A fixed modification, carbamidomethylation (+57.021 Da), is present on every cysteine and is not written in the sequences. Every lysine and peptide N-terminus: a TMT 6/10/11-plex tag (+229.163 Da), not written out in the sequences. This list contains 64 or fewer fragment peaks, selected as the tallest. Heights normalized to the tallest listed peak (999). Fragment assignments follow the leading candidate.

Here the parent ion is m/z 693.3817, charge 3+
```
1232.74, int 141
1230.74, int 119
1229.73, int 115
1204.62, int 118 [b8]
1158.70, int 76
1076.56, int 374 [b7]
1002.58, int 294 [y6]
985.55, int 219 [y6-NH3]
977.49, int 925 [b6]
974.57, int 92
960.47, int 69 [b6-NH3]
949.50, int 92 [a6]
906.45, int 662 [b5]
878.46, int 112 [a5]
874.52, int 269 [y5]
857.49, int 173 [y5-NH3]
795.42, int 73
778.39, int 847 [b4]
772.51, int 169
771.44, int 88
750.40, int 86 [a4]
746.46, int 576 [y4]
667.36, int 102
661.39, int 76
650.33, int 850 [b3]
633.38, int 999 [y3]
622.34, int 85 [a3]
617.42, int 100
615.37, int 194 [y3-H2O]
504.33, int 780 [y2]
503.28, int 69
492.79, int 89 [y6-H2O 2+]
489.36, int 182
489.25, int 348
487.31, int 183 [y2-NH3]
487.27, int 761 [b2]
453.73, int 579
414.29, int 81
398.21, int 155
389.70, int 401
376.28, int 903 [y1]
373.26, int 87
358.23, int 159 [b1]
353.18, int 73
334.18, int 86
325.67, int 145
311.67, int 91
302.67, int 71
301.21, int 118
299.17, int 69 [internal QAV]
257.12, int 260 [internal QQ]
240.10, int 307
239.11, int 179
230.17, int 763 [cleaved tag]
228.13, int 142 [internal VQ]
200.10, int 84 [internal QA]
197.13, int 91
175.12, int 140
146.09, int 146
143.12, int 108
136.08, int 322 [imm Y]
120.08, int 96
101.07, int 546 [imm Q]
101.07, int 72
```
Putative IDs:
1. QEYQQAVQQLEQK, 99%
PTMs: only the fixed ones; Chemical formula: C85[13C]8H150N22[15N]2O29; Theoretical neutral mass: 2077.1210 Da; Error: +1.1 ppm; Bonds covered: 12 of 12; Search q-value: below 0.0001; Measured neutral mass: 2077.123 Da

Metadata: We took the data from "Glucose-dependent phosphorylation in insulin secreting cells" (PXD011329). organism=Rattus norvegicus. Recorded for this sample: strain: INS-1E; material: cell lysate; medium: Krebs-Ringer bicarbonate HEPES buffer; multiplexed conditions: high glucose 16.7 mM and low glucose 2.5 mM at 5, 30 and 60 min. The proteins underwent trypsin digestion. The data come from LTQ Orbitrap Elite.